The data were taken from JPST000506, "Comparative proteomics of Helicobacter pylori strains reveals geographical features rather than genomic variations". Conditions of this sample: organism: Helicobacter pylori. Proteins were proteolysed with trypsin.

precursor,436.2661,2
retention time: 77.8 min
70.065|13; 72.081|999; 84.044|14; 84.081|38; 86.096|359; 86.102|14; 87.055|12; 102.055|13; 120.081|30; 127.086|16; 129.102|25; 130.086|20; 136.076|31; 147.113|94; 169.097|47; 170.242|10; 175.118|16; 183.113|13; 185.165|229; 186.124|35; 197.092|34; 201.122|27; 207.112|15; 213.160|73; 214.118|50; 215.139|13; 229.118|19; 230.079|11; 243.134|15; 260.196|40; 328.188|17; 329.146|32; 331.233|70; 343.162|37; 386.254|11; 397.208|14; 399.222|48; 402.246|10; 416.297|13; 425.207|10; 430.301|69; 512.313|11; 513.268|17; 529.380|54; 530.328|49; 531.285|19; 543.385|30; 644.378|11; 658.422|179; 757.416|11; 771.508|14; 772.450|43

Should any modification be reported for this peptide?
The answer is no.

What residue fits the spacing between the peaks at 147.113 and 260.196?
The interval measures 113.083 and matches leucine or isoleucine (L/I), residue mass 113.084.

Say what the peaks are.
| m/z | ion |
|---|---|
| 147.11 | y1 |
| 260.20 | y2 |
| 331.23 | y3 |
| 430.30 | y4 |
| 543.39 | y5 |
| 772.45 | y7 |
| 214.12 | b2 |
| 329.15 | b3 |
| 129.10 | y1-18 |
| 130.09 | y1-17 |
| 197.09 | b2-17 |
| 186.12 | a2 |
| 201.12 | internal-DI-28 |
| 229.12 | internal-DI |
| 230.08 | internal-ND |
| 328.19 | internal-DIV |
| 343.16 | internal-NDI |
| 399.22 | internal-DIVA |
| 72.08 | immonium V |
| 84.08 | immonium K-17 |
| 86.10 | immonium L/I |
| 87.06 | immonium N |

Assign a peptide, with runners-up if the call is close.
VNDIVAIK
Probability correct: 99%
Also possible: n/a
Probable second peptide in the scan: VLEILRK (2+), giving b2 213.16, y3 416.30, y4 529.38, y5 658.42, y6 771.51